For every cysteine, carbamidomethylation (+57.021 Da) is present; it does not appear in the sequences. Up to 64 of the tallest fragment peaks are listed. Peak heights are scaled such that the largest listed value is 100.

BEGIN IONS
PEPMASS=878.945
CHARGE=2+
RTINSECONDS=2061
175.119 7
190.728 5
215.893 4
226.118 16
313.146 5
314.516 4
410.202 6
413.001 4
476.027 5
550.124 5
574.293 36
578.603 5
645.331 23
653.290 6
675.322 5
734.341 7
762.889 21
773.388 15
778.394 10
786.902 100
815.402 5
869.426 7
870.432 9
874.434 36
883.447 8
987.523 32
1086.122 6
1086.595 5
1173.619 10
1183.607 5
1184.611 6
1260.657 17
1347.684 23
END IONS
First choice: PSPQSSSVITQAPSTNR
Confidence: 99%
Calculated mass: 1755.8751 Da; Organism: Homo sapiens; Neutral mass: 1755.875 Da; Residues the ladder does not order: P1-S2, P3-Q4, P13-N16
Annotation:
- 175.12: y1
- 226.12: internal-PQ
- 410.20: b4
- 574.29: y5
- 645.33: y6
- 653.29: b7-H2O
- 773.39: y7
- 778.39: y15-NH3++
- 786.90: y15++
- 870.43: precursor-NH3++
- 874.43: y8
- 883.45: b9
- 987.52: y9
- 1086.60: y10
- 1173.62: y11
- 1260.66: y12
- 1347.68: y13

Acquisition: This sample is of Homo sapiens origin. Recorded for this sample: strain: U2OS; treatment: hydroxyurea; time: 24 h; extract: His10-SUMO-2 conjugate purification (denaturing). Fragmented by HCD.